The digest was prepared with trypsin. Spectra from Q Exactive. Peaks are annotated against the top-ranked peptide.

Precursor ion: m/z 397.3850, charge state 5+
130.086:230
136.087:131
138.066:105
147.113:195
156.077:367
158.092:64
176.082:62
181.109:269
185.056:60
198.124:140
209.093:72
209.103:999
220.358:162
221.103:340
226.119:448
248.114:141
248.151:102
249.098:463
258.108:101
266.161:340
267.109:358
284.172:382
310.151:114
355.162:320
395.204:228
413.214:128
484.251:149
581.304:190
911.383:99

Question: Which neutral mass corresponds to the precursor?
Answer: The expression (m/z − 1.00728) × 5 evaluates to 1981.889 Da.

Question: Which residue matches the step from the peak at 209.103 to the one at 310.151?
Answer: The distance between the peaks is 101.048, which fits the residue mass of threonine (T), 101.048.

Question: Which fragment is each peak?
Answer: 147.113 y1; 284.172 y2; 413.214 y3; 484.251 y4; 581.304 y5; 209.103 b2; 310.151 b3; 911.383 b8; 130.086 y1-NH3; 266.161 y2-H2O; 395.204 y3-H2O; 181.109 a2; 198.124 int PQ-CO; 226.119 int PQ; 249.098 int EH-H2O; 258.108 int QE; 267.109 int EH; 355.162 int PQE

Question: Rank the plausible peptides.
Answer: HATKDDNEHPQEPAEHK
ID confidence: high
Alternative assignments: none close

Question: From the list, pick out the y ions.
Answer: y1, y2, y3, y4 and y5.

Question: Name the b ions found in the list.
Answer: b2, b3 and b8.

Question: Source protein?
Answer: Serpin family A member 1 (SERPINA1, A0A5F5PRE7), residues 36 to 52; it is shared, with other genes numbering 4.